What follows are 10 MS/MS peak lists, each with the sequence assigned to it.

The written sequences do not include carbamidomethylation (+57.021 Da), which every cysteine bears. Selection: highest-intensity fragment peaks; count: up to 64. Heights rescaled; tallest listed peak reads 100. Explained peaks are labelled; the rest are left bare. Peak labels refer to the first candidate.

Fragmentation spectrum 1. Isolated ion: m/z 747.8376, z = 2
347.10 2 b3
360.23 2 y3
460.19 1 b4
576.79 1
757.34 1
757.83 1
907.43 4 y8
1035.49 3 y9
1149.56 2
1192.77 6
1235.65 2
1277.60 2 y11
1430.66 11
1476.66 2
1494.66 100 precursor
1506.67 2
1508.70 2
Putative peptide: GCEIQGM(+15.99)LDDKGR (90%)
Monoisotopic mass: 1493.6603 Da
Bonds covered: 5 of 12
From protein: RNA helicase aquarius (Aqr, Q8CFQ3)
Protein positions: 594-606
Measured neutral mass: 1493.661 Da

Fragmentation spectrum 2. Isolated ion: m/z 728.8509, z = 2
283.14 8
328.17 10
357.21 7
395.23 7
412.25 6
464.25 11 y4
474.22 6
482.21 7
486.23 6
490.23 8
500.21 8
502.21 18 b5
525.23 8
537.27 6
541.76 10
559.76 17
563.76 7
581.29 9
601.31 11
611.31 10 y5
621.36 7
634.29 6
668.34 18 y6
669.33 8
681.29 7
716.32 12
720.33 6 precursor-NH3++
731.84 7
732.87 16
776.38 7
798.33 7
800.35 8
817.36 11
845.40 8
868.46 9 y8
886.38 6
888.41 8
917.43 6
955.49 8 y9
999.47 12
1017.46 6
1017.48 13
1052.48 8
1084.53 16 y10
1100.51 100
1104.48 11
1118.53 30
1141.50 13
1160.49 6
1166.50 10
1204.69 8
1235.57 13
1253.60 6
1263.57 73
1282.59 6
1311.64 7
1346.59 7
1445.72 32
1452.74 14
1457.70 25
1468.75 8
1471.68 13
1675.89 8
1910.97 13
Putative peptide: GSLDESSLGFGYPK (90%)
Monoisotopic mass: 1455.6882 Da
Bonds covered: 6 of 13
From protein: TNF receptor-associated factor 4 (Traf4, Q61382)
Protein positions: 425-438
Measured neutral mass: 1455.687 Da

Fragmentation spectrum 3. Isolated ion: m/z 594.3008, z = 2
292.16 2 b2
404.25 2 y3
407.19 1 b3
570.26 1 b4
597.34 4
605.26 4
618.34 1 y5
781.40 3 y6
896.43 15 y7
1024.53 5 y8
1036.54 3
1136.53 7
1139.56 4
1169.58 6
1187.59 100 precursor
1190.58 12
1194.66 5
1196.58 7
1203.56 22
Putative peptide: YKDYVDKEK (90%)
Monoisotopic mass: 1186.5870 Da
Bonds covered: 5 of 8
From protein: G patch domain-containing protein 8 (Gpatch8, A2A6A1)
Protein positions: 115-123
Measured neutral mass: 1186.587 Da

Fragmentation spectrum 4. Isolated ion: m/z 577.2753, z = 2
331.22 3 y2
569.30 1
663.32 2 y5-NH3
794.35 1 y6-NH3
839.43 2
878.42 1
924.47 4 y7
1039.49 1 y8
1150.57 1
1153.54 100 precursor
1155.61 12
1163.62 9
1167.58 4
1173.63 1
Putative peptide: GGDLMAYDRR (90%)
Monoisotopic mass: 1152.5346 Da
Bonds covered: 3 of 9
From protein: Heterogeneous nuclear ribonucleoprotein K (Hnrnpk, P61979)
Protein positions: 317-326
Measured neutral mass: 1152.536 Da

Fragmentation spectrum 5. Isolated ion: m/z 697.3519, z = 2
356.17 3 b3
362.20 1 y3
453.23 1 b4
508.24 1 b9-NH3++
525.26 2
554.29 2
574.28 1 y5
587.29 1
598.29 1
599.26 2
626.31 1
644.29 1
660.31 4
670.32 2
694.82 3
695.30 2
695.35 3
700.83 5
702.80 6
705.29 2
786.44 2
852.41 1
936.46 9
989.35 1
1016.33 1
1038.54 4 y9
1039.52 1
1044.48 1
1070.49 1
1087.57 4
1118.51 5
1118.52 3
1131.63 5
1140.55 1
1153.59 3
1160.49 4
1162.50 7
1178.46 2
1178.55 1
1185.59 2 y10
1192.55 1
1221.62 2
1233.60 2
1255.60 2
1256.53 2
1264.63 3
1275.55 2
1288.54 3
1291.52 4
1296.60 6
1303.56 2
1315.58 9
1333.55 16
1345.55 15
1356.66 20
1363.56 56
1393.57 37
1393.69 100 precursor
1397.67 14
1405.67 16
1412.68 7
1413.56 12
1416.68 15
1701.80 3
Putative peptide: AHFPNPRPDTNK (90%)
Monoisotopic mass: 1392.6898 Da
Bonds covered: 5 of 11
From protein: Centrosomal protein of 85 kDa (Cep85, Q8BMK0)
Protein positions: 204-215
Measured neutral mass: 1392.689 Da

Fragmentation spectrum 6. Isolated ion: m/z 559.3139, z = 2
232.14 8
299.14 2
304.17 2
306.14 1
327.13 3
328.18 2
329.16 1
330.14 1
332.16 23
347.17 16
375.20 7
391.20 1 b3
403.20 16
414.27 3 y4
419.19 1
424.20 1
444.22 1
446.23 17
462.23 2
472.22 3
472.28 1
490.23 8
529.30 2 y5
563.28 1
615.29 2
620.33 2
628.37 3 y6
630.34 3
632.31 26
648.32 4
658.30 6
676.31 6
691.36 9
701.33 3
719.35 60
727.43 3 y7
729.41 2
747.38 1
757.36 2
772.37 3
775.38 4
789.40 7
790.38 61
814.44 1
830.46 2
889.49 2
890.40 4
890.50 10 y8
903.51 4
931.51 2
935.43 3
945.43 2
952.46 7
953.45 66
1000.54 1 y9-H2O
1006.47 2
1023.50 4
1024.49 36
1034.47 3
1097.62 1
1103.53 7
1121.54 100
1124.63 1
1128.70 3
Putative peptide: VQYVVDPAVK (90%)
Monoisotopic mass: 1116.6179 Da
Bonds covered: 5 of 9
From protein: Anaphase-promoting complex subunit 1 (Anapc1, P53995)
Protein positions: 236-245
Measured neutral mass: 1116.613 Da

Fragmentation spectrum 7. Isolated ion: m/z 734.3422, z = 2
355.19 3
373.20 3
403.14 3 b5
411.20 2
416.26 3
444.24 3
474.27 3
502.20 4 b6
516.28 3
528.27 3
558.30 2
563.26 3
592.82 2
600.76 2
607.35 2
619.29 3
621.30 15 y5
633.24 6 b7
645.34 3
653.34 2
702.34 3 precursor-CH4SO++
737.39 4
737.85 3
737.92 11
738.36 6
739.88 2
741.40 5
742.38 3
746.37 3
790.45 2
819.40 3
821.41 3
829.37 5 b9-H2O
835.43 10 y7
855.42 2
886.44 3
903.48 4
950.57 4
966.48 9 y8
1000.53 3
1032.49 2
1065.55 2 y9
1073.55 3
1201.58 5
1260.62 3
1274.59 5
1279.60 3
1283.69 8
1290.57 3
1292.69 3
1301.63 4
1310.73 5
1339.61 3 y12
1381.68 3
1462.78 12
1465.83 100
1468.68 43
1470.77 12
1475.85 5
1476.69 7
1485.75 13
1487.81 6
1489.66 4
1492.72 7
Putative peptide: AGGGCVMTIGEM(+15.99)LR (90%)
Monoisotopic mass: 1466.6680 Da
Bonds covered: 5 of 13
From protein: Pre-mRNA-splicing factor 38B (Prpf38b, Q80SY5)
Protein positions: 193-206
Measured neutral mass: 1466.670 Da

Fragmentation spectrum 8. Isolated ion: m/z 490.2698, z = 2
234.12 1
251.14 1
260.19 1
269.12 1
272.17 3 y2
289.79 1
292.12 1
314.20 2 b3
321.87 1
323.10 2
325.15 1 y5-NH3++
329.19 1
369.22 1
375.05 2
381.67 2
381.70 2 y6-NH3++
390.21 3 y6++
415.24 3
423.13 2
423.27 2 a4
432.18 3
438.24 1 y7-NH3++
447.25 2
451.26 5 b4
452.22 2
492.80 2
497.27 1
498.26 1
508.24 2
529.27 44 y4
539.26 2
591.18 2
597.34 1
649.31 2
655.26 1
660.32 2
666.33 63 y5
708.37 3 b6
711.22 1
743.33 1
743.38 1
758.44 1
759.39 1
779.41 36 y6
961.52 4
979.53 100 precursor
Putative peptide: SLLHEQPR (90%)
Monoisotopic mass: 978.5247 Da
Bonds covered: 4 of 7
From protein: Kelch-like protein 22 (Klhl22, Q99JN2)
Protein positions: 596-603
Measured neutral mass: 978.525 Da

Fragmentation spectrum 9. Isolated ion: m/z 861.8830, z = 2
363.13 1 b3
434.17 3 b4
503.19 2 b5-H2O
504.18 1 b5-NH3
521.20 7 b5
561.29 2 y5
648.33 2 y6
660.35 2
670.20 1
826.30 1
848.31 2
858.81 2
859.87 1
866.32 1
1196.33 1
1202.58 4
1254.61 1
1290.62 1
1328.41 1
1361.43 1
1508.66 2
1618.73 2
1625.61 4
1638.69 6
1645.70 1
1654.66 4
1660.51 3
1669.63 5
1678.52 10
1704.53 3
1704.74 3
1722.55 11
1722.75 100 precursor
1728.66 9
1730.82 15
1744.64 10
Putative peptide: SQM(+15.99)ASPDENVSSGELR (90%)
Monoisotopic mass: 1721.7526 Da
Bonds covered: 5 of 15
From protein: CDK5 regulatory subunit-associated protein 2 (Cdk5rap2, Q8K389)
Protein positions: 244-259
Measured neutral mass: 1721.751 Da

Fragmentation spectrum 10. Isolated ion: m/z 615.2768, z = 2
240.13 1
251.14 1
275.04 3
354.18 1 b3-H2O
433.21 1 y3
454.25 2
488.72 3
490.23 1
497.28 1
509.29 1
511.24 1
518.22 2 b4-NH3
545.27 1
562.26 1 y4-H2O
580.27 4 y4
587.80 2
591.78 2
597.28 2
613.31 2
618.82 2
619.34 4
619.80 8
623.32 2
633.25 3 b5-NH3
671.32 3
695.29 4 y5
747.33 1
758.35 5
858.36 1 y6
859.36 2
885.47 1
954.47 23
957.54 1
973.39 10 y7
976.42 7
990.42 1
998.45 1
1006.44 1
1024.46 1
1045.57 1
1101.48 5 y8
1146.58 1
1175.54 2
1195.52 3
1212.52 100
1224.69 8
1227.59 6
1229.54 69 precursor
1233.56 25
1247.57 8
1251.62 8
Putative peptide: QKDYDFEER (90%)
Monoisotopic mass: 1228.5360 Da
Bonds covered: 6 of 8
From protein: Zinc finger matrin-type protein 2 (Zmat2, Q9CPW7)
Protein positions: 137-145
Measured neutral mass: 1228.539 Da

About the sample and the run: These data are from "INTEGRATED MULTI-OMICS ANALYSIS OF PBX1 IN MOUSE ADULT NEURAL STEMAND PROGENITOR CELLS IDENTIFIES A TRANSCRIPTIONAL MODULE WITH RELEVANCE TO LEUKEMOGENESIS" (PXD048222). The biological source of the sample is Mus musculus. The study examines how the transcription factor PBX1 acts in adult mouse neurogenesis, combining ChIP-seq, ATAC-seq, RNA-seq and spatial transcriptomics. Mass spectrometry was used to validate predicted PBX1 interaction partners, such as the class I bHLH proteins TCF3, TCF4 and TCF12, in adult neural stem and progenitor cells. The proteins had been digested by trypsin. Source instrument: timsTOF Pro 2. Processing: isotope clusters collapsed and converted to charge 1; other peaks left as measured.